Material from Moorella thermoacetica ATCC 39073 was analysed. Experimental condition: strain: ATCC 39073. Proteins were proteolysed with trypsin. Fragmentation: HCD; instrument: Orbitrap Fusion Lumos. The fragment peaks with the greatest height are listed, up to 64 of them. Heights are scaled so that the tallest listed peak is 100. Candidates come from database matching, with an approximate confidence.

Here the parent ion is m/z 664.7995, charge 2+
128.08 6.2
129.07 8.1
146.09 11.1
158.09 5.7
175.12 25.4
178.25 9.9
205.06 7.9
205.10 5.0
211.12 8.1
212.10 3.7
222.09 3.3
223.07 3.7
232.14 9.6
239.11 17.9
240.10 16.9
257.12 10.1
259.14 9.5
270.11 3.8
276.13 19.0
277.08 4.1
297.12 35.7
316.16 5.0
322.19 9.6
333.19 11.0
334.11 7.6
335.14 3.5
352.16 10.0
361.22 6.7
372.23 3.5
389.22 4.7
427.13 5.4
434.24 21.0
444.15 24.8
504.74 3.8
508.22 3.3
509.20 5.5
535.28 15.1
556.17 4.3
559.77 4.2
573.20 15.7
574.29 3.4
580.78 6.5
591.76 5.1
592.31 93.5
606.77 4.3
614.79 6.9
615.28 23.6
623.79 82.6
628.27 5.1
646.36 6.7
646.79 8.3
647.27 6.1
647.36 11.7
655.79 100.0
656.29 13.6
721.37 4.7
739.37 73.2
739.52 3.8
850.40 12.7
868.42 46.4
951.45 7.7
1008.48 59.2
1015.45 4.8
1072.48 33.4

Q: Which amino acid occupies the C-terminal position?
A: Arginine, i.e. R.

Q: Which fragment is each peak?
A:
- 175.12: y1 +R
- 232.14: y2 +G
- 333.19: y3 +T
- 434.24: y4 +T
- 535.28: y5 +T
- 592.31: y6 +G
- 739.37: y7 +F
- 868.42: y8 +E
- 1015.45: y9 +M(+15.99)
- 1072.48: y10 +G
- 257.12: b2 +QQ
- 158.09: y1-NH3
- 316.16: y3-NH3
- 721.37: y7-H2O
- 850.40: y8-H2O
- 951.45: y9-CH4SO
- 1008.48: y10-CH4SO
- 591.76: y11-H2O++
- 239.11: b2-H2O
- 240.10: b2-NH3
- 297.12: b3-NH3
- 444.15: b4-NH3
- 573.20: b5-NH3
- 655.79: precursor-H2O++
- 656.29: precursor-NH3++
- 205.06: internal GM(+15.99)
- 205.10: internal FG
- 277.08: internal M(+15.99)E
- 334.11: internal GM(+15.99)E

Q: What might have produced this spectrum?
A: QQGM(+15.99)EFGTTTGR [99%]

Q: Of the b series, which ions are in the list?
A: b2.

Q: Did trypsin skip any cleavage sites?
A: The peptide contains none.

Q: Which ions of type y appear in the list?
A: y1, y2, y3, y4, y5, y6, y7, y8, y9 and y10.